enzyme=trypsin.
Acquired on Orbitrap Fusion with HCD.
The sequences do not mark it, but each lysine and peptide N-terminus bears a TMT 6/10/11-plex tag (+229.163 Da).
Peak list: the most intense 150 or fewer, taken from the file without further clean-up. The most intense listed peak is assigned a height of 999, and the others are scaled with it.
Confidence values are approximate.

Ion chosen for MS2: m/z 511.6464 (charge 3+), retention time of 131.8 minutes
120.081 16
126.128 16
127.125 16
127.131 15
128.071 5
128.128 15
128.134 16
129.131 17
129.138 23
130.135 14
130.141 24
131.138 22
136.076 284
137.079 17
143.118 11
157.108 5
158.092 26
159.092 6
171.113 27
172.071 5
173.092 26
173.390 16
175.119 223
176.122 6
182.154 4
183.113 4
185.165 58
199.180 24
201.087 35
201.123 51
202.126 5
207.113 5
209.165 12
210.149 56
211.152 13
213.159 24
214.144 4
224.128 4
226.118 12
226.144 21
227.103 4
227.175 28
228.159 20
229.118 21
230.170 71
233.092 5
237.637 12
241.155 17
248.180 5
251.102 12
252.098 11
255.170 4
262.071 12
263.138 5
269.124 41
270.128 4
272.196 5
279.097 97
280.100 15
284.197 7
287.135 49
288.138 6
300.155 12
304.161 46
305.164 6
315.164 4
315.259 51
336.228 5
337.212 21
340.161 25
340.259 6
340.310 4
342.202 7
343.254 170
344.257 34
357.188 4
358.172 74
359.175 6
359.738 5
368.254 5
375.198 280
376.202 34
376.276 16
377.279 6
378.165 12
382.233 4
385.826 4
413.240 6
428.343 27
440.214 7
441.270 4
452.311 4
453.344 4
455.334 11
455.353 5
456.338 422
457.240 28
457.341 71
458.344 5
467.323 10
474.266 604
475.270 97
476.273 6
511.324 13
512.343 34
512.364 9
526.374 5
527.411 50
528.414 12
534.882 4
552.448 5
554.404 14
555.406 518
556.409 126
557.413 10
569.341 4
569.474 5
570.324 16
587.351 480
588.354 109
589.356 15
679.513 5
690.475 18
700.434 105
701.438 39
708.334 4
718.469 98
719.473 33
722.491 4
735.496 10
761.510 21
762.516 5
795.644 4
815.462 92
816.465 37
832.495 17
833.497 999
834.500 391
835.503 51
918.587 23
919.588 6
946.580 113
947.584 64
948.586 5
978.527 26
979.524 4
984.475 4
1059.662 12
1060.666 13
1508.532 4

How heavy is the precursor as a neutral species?
Neutral mass = 3 × (m/z − 1.00728) = 1531.917 Da.

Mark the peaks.
  175.119 y1 +R
  304.161 y2 +E
  375.198 y3 +A
  474.266 y4 +V
  237.637 y4 2+
  587.351 y5 +L
  700.434 y6 +I
  815.462 y7 +D
  978.527 y8 +Y
  343.254 b1 +L
  456.338 b2 +L
  555.406 b3 +V
  718.469 b4 +Y
  833.497 b5 +D
  946.580 b6 +I
  1059.662 b7 +L
  157.108 y1-H2O
  158.092 y1-NH3
  287.135 y2-NH3
  357.188 y3-H2O
  358.172 y3-NH3
  457.240 y4-NH3
  569.341 y5-H2O
  570.324 y5-NH3
  315.259 a1
  428.343 a2
  527.411 a3
  690.475 a4
  918.587 a6
  143.118 int VA-CO
  171.113 int VA
  173.092 int AE-CO
  185.165 int LV-CO
  199.180 int IL-CO
  201.087 int AE
  201.123 int DI-CO
  213.159 int LV
  227.175 int IL
  229.118 int DI
  251.102 int YD-CO
  263.138 int VY
  279.097 int YD
  284.197 int LVA
  300.155 int VAE
  342.202 int DIL
  378.165 int VYD
  413.240 int LVAE
  441.270 int DILV
  136.076 immonium Y
  230.170 whole tag
  126.128 reporter ion
  127.125 reporter ion
  127.131 reporter ion
  128.128 reporter ion
  128.134 reporter ion
  129.131 reporter ion
  129.138 reporter ion
  130.135 reporter ion
  130.141 reporter ion
  131.138 reporter ion
  137.079 immonium Y isotope
  176.122 y1 isotope
  202.126 int DI-CO isotope
  280.100 int YD isotope
  288.138 y2-NH3 isotope
  305.164 y2 isotope
  344.257 b1 isotope
  359.175 y3-NH3 isotope
  376.202 y3 isotope
  457.341 b2 isotope
  458.344 b2 2nd isotope
  475.270 y4 isotope
  476.273 y4 2nd isotope
  528.414 a3 isotope
  556.409 b3 isotope
  557.413 b3 2nd isotope
  588.354 y5 isotope
  589.356 y5 2nd isotope
  701.438 y6 isotope
  719.473 b4 isotope
  816.465 y7 isotope
  834.500 b5 isotope
  835.503 b5 2nd isotope
  919.588 a6 isotope
  947.584 b6 isotope
  948.586 b6 2nd isotope
  979.524 y8 isotope
  1060.666 b7 isotope

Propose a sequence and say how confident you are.
LLVYDILVAER
Probability correct: 0.99

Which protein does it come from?
LP12049p (Dmel\CG5506, Q9VVM2), residues 87 to 97.

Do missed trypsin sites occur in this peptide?
Missed sites: 0.

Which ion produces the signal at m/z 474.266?
What appears at m/z 474.266 is y4, namely the last 4 residues (VAER), charge 1+.